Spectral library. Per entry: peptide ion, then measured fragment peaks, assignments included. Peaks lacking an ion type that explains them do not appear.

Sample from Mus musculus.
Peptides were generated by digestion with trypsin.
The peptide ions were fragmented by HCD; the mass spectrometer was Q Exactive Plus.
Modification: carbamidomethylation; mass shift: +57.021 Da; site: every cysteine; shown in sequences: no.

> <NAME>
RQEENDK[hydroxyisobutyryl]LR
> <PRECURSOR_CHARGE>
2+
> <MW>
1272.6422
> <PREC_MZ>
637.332
peak_mz	relative abundance	ion
112.087	66	imm(R-NH3)
157.109	126	y1-H2O
158.093	75	y1-NH3
175.119	364	y1
268.139	33	b2-NH3
271.178	69	y2-NH3
285.168	35	b2
288.205	43	y2
386.217	33	a3
414.211	50	b3
485.309	23	y3-NH3
502.337	388	y3
515.261	23	a4
543.253	65	b4
617.364	27	y4
628.327	56	prec-H2O++
628.818	999	prec-NH3++
640.272	21	b5-NH3
657.297	44	b5
731.410	62	y5
754.313	23	b6-H2O
755.297	172	b6-NH3
772.325	613	b6
860.450	95	y6
968.456	30	b7-H2O
986.460	169	b7
989.499	117	y7
1071.543	123	a8
1082.518	36	b8-NH3
1099.542	127	b8
1117.556	184	y8
Reliability: 90%

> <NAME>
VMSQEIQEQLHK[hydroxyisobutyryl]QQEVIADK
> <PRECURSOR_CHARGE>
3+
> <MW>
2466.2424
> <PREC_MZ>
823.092
peak_mz	relative abundance	ion
101.071	131	imm(Q)
104.053	138	imm(M)
110.071	114	imm(H)
129.102	174	y1-H2O
130.086	115	y1-NH3
147.114	320	y1
203.122	999	a2
216.098	360	int(SQ)
219.082	73	int(MS)
231.117	324	b2
240.098	64	int(QE-H2O)
244.129	69	y2-H2O
258.108	192	int(QE)
262.141	312	y2
327.130	63	int(SQE-H2O)
333.178	477	y3
345.142	322	int(SQE)
386.170	82	int(QEQ)
446.263	326	y4
476.181	106	int(MSQE)
545.333	97	y5
641.349	73	y10++
802.432	106	y7
826.443	74	y13++
833.423	92	b13++
881.962	161	y14-NH3++
930.494	114	y8
947.012	135	y15++
947.510	192	y15++ isotope
1002.536	63	y16-H2O++
1075.574	89	y17++
1119.075	74	y18++
1144.627	215	y9
1281.687	131	y10
Reliability: 90%